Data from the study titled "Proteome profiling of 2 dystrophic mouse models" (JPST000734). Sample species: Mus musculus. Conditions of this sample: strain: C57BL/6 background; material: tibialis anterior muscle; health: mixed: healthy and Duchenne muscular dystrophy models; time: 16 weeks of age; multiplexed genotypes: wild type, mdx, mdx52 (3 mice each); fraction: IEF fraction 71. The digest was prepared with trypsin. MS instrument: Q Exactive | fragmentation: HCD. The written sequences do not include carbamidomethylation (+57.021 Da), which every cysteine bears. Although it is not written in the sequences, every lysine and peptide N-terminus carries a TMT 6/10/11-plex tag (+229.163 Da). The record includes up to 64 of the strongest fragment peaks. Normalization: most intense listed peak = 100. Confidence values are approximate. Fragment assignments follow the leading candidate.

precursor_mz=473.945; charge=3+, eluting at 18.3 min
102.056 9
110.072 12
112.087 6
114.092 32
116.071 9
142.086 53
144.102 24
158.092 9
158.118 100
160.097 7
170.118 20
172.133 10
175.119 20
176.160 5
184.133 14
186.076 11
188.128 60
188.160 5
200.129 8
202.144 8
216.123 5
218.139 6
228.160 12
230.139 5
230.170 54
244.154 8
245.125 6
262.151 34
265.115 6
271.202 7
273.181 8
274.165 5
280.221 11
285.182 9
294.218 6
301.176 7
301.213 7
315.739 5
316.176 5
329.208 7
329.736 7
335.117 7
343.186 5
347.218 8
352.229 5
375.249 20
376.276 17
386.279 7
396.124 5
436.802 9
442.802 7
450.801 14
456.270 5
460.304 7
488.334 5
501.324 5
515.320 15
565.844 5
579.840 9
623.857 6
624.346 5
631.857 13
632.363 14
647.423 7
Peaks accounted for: 175.119 -> y1 +R, 262.151 -> y2 +S, 294.218 -> b1²⁺ +K, 329.736 -> b2²⁺ +A, 386.279 -> b3²⁺ +L, 450.801 -> b4²⁺ +E, 515.320 -> b5²⁺ +E, 579.840 -> b6²⁺ +E, 158.092 -> y1-NH3, 245.125 -> y2-NH3, 102.056 -> E immonium, 112.087 -> R-NH3 immonium, 230.170 -> tag ion
Proposed sequence: KALEEESR (confident)
Theoretical neutral mass: 1418.8135 Da
Bonds covered: 7 of 7
Protein's organism: Mus musculus
Precursor neutral mass: 1418.813 Da
Residues whose order the peaks leave open: none